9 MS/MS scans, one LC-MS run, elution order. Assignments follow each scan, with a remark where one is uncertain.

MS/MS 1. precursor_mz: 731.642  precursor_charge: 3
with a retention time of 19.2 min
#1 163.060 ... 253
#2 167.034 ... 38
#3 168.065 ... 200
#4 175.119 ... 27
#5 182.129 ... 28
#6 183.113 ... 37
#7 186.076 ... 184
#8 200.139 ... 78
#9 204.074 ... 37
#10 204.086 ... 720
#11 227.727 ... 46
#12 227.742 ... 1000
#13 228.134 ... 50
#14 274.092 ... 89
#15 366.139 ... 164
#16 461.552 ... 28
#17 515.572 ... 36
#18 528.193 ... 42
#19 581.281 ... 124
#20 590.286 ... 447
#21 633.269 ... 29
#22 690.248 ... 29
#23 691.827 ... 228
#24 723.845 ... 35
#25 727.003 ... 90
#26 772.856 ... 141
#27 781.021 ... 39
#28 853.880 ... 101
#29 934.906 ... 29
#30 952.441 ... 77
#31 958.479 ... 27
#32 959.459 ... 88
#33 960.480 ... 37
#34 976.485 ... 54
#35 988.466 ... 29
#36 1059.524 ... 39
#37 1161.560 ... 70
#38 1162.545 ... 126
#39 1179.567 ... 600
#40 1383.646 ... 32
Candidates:
1. QVVENMTR plus an N-glycan near 1216 Da; its composition is open 90%
Peaks accounted for:
#1 163.060 ... 253 n/a
#2 167.034 ... 38 n/a
#3 168.065 ... 200 HexNAc-2H2O
#4 175.119 ... 27 y1
#5 182.129 ... 28 n/a
#6 183.113 ... 37 n/a
#7 186.076 ... 184 HexNAc-H2O
#8 200.139 ... 78 a2
#9 204.074 ... 37 n/a
#10 204.086 ... 720 HexNAc
#11 227.727 ... 46 n/a
#12 227.742 ... 1000 n/a
#13 228.134 ... 50 b2
#14 274.092 ... 89 n/a
#15 366.139 ... 164 HexHexNAc
#16 461.552 ... 28 Y2^3
#17 515.572 ... 36 Y3^3
#18 528.193 ... 42 Hex2HexNAc
#19 581.281 ... 124 n/a
#20 590.286 ... 447 Y1^2
#21 633.269 ... 29 y5-17
#22 690.248 ... 29 n/a
#23 691.827 ... 228 Y2^2
#24 723.845 ... 35 n/a
#25 727.003 ... 90 n/a
#26 772.856 ... 141 Y3^2
#27 781.021 ... 39 n/a
#28 853.880 ... 101 Y4^2
#29 934.906 ... 29 Y5^2
#30 952.441 ... 77 n/a
#31 958.479 ... 27 n/a
#32 959.459 ... 88 n/a
#33 960.480 ... 37 n/a
#34 976.485 ... 54 Y0
#35 988.466 ... 29 n/a
#36 1059.524 ... 39 n/a
#37 1161.560 ... 70 n/a
#38 1162.545 ... 126 n/a
#39 1179.567 ... 600 Y1
#40 1383.646 ... 32 n/a

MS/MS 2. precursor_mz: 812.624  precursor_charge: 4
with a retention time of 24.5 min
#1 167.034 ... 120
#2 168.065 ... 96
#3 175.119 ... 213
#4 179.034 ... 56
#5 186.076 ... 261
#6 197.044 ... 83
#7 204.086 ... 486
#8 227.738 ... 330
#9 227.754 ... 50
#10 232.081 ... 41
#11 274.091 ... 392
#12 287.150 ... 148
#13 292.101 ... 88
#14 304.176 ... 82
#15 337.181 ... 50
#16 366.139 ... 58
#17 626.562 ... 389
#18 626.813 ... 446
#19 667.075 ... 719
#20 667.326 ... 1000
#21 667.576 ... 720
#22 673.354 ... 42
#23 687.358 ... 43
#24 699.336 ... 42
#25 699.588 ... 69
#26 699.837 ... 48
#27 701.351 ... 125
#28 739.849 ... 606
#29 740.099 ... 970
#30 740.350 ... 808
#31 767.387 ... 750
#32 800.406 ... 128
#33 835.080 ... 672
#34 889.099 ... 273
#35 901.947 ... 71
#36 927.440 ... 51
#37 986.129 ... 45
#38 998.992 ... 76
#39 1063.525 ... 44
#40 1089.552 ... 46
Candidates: unknown

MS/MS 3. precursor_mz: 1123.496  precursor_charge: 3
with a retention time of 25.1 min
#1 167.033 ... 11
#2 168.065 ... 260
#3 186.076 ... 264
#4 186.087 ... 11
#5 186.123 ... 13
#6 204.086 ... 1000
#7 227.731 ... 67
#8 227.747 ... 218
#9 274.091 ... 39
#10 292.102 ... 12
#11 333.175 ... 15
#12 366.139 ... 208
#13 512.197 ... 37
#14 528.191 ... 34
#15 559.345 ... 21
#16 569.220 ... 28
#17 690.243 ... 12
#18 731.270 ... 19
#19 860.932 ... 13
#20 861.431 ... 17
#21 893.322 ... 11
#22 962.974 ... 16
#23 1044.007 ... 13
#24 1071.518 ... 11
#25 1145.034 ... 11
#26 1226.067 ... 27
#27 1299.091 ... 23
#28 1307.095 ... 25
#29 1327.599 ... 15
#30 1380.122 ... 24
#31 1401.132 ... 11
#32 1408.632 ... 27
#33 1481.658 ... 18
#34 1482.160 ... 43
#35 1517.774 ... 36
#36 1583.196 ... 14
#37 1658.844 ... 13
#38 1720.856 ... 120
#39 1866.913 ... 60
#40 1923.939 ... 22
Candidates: no peptide assigned

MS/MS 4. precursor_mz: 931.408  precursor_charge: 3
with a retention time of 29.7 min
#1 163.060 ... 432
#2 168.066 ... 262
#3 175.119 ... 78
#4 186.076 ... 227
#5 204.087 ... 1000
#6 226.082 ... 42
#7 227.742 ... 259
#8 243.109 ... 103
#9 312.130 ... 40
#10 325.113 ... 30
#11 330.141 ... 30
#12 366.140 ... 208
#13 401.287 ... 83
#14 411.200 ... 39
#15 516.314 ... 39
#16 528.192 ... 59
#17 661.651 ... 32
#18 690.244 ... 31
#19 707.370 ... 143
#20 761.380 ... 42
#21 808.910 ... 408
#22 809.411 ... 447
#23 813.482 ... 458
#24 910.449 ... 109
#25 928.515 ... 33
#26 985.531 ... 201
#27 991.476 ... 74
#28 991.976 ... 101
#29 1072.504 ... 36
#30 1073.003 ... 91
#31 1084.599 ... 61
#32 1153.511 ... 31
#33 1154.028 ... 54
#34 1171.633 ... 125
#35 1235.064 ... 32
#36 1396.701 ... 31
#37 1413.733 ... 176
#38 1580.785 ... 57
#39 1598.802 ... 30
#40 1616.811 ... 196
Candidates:
1. N(HexNAc2Hex6)QSVGDPTVDLIR 90%
Peaks accounted for:
#1 163.060 ... 432 n/a
#2 168.066 ... 262 HexNAc-2H2O
#3 175.119 ... 78 y1
#4 186.076 ... 227 HexNAc-H2O
#5 204.087 ... 1000 HexNAc
#6 226.082 ... 42 b2-17
#7 227.742 ... 259 n/a
#8 243.109 ... 103 b2
#9 312.130 ... 40 b3-18
#10 325.113 ... 30 n/a
#11 330.141 ... 30 b3
#12 366.140 ... 208 HexHexNAc
#13 401.287 ... 83 y3
#14 411.200 ... 39 b4-18
#15 516.314 ... 39 y4
#16 528.192 ... 59 Hex2HexNAc
#17 661.651 ... 32 n/a
#18 690.244 ... 31 n/a
#19 707.370 ... 143 Y0^2
#20 761.380 ... 42 n/a
#21 808.910 ... 408 Y1^2
#22 809.411 ... 447 Y1^2 M+1
#23 813.482 ... 458 y7
#24 910.449 ... 109 Y2^2
#25 928.515 ... 33 y8
#26 985.531 ... 201 y9
#27 991.476 ... 74 Y3^2
#28 991.976 ... 101 Y3^2 M+1
#29 1072.504 ... 36 Y4^2
#30 1073.003 ... 91 Y4^2 M+1
#31 1084.599 ... 61 y10
#32 1153.511 ... 31 n/a
#33 1154.028 ... 54 n/a
#34 1171.633 ... 125 y11
#35 1235.064 ... 32 n/a
#36 1396.701 ... 31 n/a
#37 1413.733 ... 176 Y0
#38 1580.785 ... 57 n/a
#39 1598.802 ... 30 n/a
#40 1616.811 ... 196 Y1

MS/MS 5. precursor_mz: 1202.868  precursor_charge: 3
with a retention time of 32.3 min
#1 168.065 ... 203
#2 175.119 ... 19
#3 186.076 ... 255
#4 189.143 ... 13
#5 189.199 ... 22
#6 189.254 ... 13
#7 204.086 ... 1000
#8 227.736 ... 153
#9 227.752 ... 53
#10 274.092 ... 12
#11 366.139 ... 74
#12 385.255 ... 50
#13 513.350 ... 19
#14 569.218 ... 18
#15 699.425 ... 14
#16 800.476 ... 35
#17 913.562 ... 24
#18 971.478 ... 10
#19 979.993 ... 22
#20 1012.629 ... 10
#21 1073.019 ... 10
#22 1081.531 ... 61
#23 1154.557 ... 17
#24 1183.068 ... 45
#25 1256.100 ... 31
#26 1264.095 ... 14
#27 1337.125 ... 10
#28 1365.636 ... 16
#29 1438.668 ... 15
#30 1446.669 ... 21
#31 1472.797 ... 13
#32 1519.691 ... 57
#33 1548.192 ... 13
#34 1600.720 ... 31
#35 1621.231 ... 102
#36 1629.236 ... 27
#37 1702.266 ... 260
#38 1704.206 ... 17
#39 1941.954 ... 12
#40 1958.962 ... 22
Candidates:
1. GEGN(HexNAc5Hex3Fuc1)ETNNMVITWKPLR 90%
Peaks accounted for:
#1 168.065 ... 203 HexNAc-2H2O
#2 175.119 ... 19 y1
#3 186.076 ... 255 HexNAc-H2O
#4 189.143 ... 13 n/a
#5 189.199 ... 22 n/a
#6 189.254 ... 13 n/a
#7 204.086 ... 1000 HexNAc
#8 227.736 ... 153 n/a
#9 227.752 ... 53 n/a
#10 274.092 ... 12 n/a
#11 366.139 ... 74 HexHexNAc
#12 385.255 ... 50 y3
#13 513.350 ... 19 y4
#14 569.218 ... 18 n/a
#15 699.425 ... 14 y5
#16 800.476 ... 35 y6
#17 913.562 ... 24 y7
#18 971.478 ... 10 n/a
#19 979.993 ... 22 Y0^2
#20 1012.629 ... 10 y8
#21 1073.019 ... 10 n/a
#22 1081.531 ... 61 Y1^2
#23 1154.557 ... 17 Y1+Fuc^2
#24 1183.068 ... 45 Y2^2
#25 1256.100 ... 31 Y2+Fuc^2
#26 1264.095 ... 14 Y3^2
#27 1337.125 ... 10 n/a
#28 1365.636 ... 16 n/a
#29 1438.668 ... 15 n/a
#30 1446.669 ... 21 n/a
#31 1472.797 ... 13 y12
#32 1519.691 ... 57 n/a
#33 1548.192 ... 13 n/a
#34 1600.720 ... 31 n/a
#35 1621.231 ... 102 n/a
#36 1629.236 ... 27 n/a
#37 1702.266 ... 260 n/a
#38 1704.206 ... 17 n/a
#39 1941.954 ... 12 n/a
#40 1958.962 ... 22 Y0

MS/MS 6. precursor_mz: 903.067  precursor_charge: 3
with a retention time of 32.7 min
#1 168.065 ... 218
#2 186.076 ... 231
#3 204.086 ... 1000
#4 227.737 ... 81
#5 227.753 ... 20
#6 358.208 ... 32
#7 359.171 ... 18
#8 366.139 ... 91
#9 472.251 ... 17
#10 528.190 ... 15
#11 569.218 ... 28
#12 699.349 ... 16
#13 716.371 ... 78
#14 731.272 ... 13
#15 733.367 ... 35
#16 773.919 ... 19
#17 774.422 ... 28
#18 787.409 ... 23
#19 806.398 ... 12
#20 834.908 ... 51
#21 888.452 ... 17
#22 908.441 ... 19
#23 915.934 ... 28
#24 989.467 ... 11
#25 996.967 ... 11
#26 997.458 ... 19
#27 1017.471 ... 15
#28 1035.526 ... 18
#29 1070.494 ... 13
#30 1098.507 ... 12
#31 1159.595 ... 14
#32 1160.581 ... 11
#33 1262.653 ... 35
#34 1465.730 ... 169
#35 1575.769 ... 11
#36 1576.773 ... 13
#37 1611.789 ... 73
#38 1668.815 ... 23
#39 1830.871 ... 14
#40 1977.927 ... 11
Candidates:
1. IN(HexNAc4Hex3Fuc1)FTAPFNPNK 90%
Peaks accounted for:
#1 168.065 ... 218 HexNAc-2H2O
#2 186.076 ... 231 HexNAc-H2O
#3 204.086 ... 1000 HexNAc
#4 227.737 ... 81 n/a
#5 227.753 ... 20 n/a
#6 358.208 ... 32 y3
#7 359.171 ... 18 internal-PFN
#8 366.139 ... 91 HexHexNAc
#9 472.251 ... 17 y4
#10 528.190 ... 15 Hex2HexNAc
#11 569.218 ... 28 n/a
#12 699.349 ... 16 y6-17
#13 716.371 ... 78 y6
#14 731.272 ... 13 n/a
#15 733.367 ... 35 Y1^2
#16 773.919 ... 19 n/a
#17 774.422 ... 28 n/a
#18 787.409 ... 23 y7
#19 806.398 ... 12 Y1+Fuc^2
#20 834.908 ... 51 Y2^2
#21 888.452 ... 17 y8
#22 908.441 ... 19 n/a
#23 915.934 ... 28 Y3^2
#24 989.467 ... 11 n/a
#25 996.967 ... 11 Y4^2
#26 997.458 ... 19 n/a
#27 1017.471 ... 15 n/a
#28 1035.526 ... 18 y9
#29 1070.494 ... 13 n/a
#30 1098.507 ... 12 n/a
#31 1159.595 ... 14 n/a
#32 1160.581 ... 11 n/a
#33 1262.653 ... 35 Y0
#34 1465.730 ... 169 Y1
#35 1575.769 ... 11 n/a
#36 1576.773 ... 13 n/a
#37 1611.789 ... 73 Y1+Fuc
#38 1668.815 ... 23 Y2
#39 1830.871 ... 14 Y3
#40 1977.927 ... 11 n/a

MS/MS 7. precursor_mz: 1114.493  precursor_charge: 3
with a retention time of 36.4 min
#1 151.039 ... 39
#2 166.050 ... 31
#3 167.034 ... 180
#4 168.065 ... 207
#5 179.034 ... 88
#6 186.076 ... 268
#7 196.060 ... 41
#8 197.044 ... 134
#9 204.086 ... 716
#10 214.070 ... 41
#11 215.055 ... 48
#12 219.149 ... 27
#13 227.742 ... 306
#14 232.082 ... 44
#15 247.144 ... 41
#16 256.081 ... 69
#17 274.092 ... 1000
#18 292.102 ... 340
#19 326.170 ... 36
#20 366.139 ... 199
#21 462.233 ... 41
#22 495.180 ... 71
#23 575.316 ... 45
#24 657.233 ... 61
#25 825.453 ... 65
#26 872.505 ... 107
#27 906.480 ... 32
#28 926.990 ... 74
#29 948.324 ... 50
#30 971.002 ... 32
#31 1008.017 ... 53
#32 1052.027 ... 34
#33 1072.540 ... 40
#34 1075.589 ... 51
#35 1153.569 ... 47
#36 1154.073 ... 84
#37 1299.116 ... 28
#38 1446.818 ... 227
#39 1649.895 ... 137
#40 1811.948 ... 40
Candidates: unknown

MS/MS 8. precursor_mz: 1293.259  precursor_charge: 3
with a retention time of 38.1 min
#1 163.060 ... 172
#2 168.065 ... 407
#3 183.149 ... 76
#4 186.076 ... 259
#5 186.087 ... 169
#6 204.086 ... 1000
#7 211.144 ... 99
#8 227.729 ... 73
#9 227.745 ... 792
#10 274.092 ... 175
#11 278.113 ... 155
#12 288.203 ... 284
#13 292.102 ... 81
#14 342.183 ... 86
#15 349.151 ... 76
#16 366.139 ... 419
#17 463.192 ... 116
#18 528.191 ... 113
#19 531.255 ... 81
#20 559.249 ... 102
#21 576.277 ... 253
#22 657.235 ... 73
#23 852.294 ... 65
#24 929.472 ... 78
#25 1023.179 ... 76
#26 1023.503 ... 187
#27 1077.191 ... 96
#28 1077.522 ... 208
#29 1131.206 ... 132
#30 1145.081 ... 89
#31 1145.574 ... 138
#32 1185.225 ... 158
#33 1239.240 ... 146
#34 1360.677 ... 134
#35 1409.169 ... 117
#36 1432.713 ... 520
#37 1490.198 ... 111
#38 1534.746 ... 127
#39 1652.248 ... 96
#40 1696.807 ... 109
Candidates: unassigned

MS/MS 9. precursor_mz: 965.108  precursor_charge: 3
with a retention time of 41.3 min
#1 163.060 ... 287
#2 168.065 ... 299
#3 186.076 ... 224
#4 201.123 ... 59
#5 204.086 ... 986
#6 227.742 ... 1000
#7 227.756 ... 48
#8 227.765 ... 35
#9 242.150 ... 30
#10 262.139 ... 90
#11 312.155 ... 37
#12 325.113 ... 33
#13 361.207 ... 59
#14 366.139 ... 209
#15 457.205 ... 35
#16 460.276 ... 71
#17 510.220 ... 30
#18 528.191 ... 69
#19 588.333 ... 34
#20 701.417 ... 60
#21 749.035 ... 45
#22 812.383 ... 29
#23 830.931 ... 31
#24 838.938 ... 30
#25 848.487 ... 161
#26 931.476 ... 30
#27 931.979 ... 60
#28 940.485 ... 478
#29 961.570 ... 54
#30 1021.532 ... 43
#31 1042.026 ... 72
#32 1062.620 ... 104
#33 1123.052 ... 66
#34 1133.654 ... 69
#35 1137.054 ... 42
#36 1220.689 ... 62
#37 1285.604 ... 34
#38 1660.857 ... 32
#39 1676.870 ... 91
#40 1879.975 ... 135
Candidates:
1. DLN(HexNAc2Hex5)NSATIFLQVVDK 90%
Peaks accounted for:
#1 163.060 ... 287 n/a
#2 168.065 ... 299 HexNAc-2H2O
#3 186.076 ... 224 HexNAc-H2O
#4 201.123 ... 59 a2
#5 204.086 ... 986 HexNAc
#6 227.742 ... 1000 n/a
#7 227.756 ... 48 n/a
#8 227.765 ... 35 n/a
#9 242.150 ... 30 internal-LQ
#10 262.139 ... 90 y2
#11 312.155 ... 37 n/a
#12 325.113 ... 33 n/a
#13 361.207 ... 59 y3
#14 366.139 ... 209 HexHexNAc
#15 457.205 ... 35 b4
#16 460.276 ... 71 y4
#17 510.220 ... 30 n/a
#18 528.191 ... 69 Hex2HexNAc
#19 588.333 ... 34 y5
#20 701.417 ... 60 y6
#21 749.035 ... 45 Y3^3
#22 812.383 ... 29 b8-17
#23 830.931 ... 31 n/a
#24 838.938 ... 30 Y0^2
#25 848.487 ... 161 y7
#26 931.476 ... 30 n/a
#27 931.979 ... 60 n/a
#28 940.485 ... 478 Y1^2
#29 961.570 ... 54 y8
#30 1021.532 ... 43 n/a
#31 1042.026 ... 72 Y2^2
#32 1062.620 ... 104 y9
#33 1123.052 ... 66 Y3^2
#34 1133.654 ... 69 y10
#35 1137.054 ... 42 n/a
#36 1220.689 ... 62 y11
#37 1285.604 ... 34 n/a
#38 1660.857 ... 32 n/a
#39 1676.870 ... 91 Y0
#40 1879.975 ... 135 Y1

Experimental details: The peptides result from digestion with trypsin. The technique used to fragment the peptides was HCD.